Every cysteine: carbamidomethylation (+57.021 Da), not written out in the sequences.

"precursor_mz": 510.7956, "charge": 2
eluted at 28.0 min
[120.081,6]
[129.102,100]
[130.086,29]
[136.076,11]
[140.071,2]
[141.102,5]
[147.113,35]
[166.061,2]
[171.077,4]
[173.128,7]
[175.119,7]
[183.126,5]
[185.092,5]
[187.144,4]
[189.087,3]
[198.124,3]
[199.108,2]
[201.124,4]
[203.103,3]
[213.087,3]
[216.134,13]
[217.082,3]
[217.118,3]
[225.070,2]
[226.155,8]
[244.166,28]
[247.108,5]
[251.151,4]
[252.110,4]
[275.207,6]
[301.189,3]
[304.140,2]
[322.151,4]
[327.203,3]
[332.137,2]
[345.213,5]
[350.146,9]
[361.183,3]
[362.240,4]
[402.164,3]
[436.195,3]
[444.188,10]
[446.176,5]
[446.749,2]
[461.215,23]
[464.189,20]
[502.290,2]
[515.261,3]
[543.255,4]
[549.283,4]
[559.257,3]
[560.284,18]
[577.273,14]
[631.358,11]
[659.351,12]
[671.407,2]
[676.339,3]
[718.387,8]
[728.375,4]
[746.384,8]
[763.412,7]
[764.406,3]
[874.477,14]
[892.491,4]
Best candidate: (+26)-RYDVVSKK (prob. 85%)
Modifications: an acetaldehyde adduct on the N-terminus
Monoisotopic mass: 1019.5764 Da
Intensity explained: 57%
Bonds covered: 6 of 7
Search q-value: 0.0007
Protein's organism: Treponema denticola
Stretches of unproven order: Y2-D3
Ions assigned: 147.113 = y1, 275.207 = y2, 362.240 = y3, 183.126 = b1, 461.215 = b3, 560.284 = b4, 659.351 = b5, 746.384 = b6, 874.477 = b7, 129.102 = y1-H2O, 130.086 = y1-NH3, 345.213 = y3-NH3, 444.188 = b3-NH3, 543.255 = b4-NH3, 728.375 = b6-H2O, 631.358 = a5, 718.387 = a6, 136.076 = immonium Y

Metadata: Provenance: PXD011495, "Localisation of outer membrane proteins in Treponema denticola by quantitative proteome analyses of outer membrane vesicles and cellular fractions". Sample from Treponema denticola ATCC 35405. The sample: strain: ATCC 35405. Digest: trypsin. Mass spectrometer: Q Exactive.